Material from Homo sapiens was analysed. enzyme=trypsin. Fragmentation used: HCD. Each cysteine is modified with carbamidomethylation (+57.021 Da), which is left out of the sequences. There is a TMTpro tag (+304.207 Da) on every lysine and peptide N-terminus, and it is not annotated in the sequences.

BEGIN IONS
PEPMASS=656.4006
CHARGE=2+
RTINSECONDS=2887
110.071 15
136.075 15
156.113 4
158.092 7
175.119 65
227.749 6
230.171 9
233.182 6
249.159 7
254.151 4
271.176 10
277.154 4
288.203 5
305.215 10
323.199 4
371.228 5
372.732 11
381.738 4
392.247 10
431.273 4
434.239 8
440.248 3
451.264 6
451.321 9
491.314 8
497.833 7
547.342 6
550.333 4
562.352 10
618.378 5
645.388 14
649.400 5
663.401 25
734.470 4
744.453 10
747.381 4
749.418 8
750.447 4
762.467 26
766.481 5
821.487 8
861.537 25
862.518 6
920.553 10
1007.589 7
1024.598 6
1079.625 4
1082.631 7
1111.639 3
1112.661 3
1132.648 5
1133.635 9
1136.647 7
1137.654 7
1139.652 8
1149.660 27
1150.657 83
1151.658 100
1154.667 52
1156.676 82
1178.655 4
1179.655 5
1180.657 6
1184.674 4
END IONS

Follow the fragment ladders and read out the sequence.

Precursor m/z = 656.4006, charge = 2+, neutral mass = 1310.787 Da.

y series (read from the C-terminus; start 19.018, water plus a proton):
y1 175.119: +156.101 = R
y2 288.203: +113.084 = L/I
y3 451.264: +163.061 = Y
y4 550.333: +99.069 = V
y5 649.400: +99.067 = V
y6 750.447: +101.047 = T
y7 821.487: +71.040 = A
y8 920.553: +99.066 = V
From the end of the y ladder to the whole peptide (MH+): 391.24 = S with the terminal +304.21

b fragments, read from the N-terminus, starting with one proton (1.007):
b1 392.247: +391.240 = S with the terminal +304.21
b2 491.314: +99.067 = V
b3 562.352: +71.038 = A
b4 663.401: +101.049 = T
b5 762.467: +99.066 = V
b6 861.537: +99.070 = V
b7 1024.598: +163.061 = Y
Spacing between the final b ion and MH+ minus water: 269.19 = a gap (could be L/I + R, in either order)

The peptide matched here is SVATVVYLR; its mass is calculated as 1310.788 Da. Telling L from I takes more than these masses.

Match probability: 99%
Ion assignments: 136.075 -> immonium Y, 158.092 -> y1-17, 175.119 -> y1, 271.176 -> y2-17, 288.203 -> y2, 305.215 -> cleaved tag, 371.228 -> internal VATV, 392.247 -> b1, 434.239 -> y3-17, 451.264 -> y3, 491.314 -> b2, 550.333 -> y4, 562.352 -> b3, 645.388 -> b4-18, 649.400 -> y5, 663.401 -> b4, 734.470 -> a5, 744.453 -> b5-18, 750.447 -> y6, 762.467 -> b5, 821.487 -> y7, 861.537 -> b6, 920.553 -> y8, 1024.598 -> b7